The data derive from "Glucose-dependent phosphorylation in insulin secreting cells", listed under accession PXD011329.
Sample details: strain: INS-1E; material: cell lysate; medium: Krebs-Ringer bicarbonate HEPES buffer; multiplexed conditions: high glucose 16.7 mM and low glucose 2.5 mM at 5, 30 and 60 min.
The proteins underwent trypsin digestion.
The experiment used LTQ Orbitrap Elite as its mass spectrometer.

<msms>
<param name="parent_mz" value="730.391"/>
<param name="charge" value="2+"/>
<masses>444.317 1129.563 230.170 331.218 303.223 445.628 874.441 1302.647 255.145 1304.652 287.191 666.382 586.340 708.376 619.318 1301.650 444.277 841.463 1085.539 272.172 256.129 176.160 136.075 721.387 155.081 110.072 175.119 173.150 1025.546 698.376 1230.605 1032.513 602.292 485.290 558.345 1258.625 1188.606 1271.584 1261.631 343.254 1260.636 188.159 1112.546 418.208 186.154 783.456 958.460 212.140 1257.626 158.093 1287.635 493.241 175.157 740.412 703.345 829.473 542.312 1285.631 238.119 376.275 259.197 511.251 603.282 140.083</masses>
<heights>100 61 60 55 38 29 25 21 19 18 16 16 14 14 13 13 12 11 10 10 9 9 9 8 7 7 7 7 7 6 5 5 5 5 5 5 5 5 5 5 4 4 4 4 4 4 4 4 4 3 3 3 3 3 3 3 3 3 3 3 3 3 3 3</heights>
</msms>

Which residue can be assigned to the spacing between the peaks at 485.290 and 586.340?
They sit 101.050 apart, and that matches threonine (T) (residue mass 101.048).

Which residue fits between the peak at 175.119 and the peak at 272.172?
Spacing 97.053 -> proline (P), residue mass 97.053.

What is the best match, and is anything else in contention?
[+229.1629]-TPGTPGTPSYPR
Confidence: 99%

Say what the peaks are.
y1 175.119, y2 272.172, y5 619.318, y8 874.441, y10 1032.513, y11 1129.563, b1 331.218, b3 485.290, b4 586.340, b6 740.412, b7 841.463, b9 1025.546, b10 1188.606, y1-NH3 158.093, y2-NH3 255.145, y3-NH3 418.208, y5-NH3 602.292, y6-NH3 703.345, y9-NH3 958.460, y11-NH3 1112.546, a1 303.223, a4 558.345, p-H2O^2+ 721.387, internal PG 155.081, internal PGT-H2O 238.119, internal PGT 256.129, internal PGTPGT 511.251, imm. Y 136.075, cleaved tag 230.170

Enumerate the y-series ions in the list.
y1, y2, y5, y8, y10 and y11.